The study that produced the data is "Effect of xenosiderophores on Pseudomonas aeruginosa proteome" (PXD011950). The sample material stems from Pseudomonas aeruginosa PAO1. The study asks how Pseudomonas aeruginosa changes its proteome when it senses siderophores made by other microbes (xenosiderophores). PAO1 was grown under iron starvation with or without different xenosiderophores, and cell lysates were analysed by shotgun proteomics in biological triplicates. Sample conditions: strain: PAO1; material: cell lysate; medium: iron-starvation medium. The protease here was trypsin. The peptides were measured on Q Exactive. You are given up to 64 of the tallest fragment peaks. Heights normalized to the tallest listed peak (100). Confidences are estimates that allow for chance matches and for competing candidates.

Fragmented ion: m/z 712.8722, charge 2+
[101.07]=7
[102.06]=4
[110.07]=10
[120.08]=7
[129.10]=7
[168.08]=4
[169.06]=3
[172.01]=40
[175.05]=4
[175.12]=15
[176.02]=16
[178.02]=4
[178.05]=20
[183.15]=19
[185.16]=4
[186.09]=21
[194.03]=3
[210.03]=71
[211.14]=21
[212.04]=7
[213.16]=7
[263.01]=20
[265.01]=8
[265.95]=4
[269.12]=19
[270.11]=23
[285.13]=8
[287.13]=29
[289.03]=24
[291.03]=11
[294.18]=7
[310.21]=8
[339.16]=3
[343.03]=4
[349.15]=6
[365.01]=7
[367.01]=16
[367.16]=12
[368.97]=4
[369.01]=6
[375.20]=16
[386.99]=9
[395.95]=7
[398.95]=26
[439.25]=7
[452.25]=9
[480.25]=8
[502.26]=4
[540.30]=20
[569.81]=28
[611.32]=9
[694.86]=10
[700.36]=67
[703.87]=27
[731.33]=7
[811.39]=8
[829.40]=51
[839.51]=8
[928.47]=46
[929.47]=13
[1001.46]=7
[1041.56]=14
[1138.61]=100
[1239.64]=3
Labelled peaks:
101.07 → a1
102.06 → imm. E
168.08 → b2-H2O
169.06 → b2-NH3
175.12 → y1
183.15 → PL-CO internal
185.16 → LV-CO internal
186.09 → b2
211.14 → PL internal
213.16 → LV internal
269.12 → b3-H2O
270.11 → b3-NH3
287.13 → b3
310.21 → PLV internal
367.16 → b4-NH3
375.20 → y3
439.25 → PLVE internal
480.25 → b5-NH3
569.81 → y10++
611.32 → y11-H2O++
700.36 → y6
703.87 → p-H2O++
811.39 → y7-H2O
829.40 → y7
928.47 → y8
1041.56 → y9
1138.61 → y10
Best candidate: QGTPLVEPLDAER
Certainty: very strong, 99%
Chemical formula: C61H101N17O22
Monoisotopic mass: 1423.7307 Da
Bond coverage: 8 of 12
Protein: Enterochelin esterase N-terminal domain-containing protein (PA2452, Q9I130)
Taxon: Pseudomonas aeruginosa